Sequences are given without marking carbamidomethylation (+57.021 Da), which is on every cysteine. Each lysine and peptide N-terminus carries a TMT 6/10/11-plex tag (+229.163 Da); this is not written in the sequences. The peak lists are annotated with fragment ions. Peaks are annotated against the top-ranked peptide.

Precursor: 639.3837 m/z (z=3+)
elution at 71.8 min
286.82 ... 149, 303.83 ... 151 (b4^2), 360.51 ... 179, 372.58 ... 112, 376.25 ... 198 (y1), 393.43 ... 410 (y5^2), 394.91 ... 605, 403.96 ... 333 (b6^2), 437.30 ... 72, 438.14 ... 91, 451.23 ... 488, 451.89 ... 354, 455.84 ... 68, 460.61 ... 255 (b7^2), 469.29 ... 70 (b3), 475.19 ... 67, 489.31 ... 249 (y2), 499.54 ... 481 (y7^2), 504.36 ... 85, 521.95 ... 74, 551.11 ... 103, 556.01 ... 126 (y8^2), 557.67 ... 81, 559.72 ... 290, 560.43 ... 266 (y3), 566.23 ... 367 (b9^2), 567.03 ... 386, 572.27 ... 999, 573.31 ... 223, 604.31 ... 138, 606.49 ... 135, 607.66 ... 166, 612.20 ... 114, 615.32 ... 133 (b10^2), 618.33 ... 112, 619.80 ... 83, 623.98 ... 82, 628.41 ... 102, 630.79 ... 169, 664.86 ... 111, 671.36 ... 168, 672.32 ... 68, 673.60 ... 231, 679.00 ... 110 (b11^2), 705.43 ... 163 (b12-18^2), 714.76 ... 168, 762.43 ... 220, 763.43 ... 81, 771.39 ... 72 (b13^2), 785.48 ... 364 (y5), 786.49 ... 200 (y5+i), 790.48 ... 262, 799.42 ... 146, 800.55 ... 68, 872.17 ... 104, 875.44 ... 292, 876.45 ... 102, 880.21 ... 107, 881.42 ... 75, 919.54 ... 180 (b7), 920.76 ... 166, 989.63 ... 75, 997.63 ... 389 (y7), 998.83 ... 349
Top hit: APAHLSLPDPQALK
Estimated confidence: almost certain
Competing matches: none close
Backbone bonds with an ion: 9 of 13
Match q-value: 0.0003
From protein: Progranulin (GRN, P28799)
Organism: Homo sapiens

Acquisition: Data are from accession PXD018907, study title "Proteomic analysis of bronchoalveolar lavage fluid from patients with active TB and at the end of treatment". This one is from Homo sapiens. Exploratory study of the host proteome in bronchoalveolar lavage fluid supernatant from tuberculosis patients, comparing active pretreatment TB cases with clinically cured patients at the end of standard 6-month therapy (one of whom later relapsed). All ten patient samples were multiplexed in a single TMT 10-plex set and fractionated into 10 fractions before LC-MS. Experimental condition: material: bronchoalveolar lavage fluid supernatant; mixed groups: active TB pretreatment and end of treatment in one TMT set; extract: albumin and IgG depleted, C18 StageTip fractionated peptides; fraction: fraction 7. The sample was digested using trypsin. For these measurements the instrument was Orbitrap Fusion Lumos and fragmentation was done by CID. Fragment tolerance: 0.5 m/z.